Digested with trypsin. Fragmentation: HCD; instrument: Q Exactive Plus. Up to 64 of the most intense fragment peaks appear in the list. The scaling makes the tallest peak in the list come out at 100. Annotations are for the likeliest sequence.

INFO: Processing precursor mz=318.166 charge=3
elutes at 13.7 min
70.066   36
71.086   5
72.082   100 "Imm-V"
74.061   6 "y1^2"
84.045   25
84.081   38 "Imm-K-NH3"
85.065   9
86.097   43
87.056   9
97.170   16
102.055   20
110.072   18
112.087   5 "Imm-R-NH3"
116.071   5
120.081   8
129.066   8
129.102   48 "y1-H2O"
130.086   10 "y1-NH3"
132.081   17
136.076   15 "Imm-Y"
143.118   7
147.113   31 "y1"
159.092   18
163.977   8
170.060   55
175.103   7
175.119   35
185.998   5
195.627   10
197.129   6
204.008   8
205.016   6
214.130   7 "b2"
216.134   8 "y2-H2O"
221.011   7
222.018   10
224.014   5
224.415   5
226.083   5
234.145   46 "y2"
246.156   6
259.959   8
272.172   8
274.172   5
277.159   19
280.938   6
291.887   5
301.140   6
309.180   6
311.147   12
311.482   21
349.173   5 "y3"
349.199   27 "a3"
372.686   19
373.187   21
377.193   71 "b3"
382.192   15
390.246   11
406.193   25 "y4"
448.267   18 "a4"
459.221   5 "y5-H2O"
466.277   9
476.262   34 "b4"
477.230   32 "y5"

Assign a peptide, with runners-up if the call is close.
- RGYVAGDSK - 0.99

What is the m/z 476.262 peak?
The signal at m/z 476.262 is annotated b4: the first 4 residues (RGYV), charge 1+.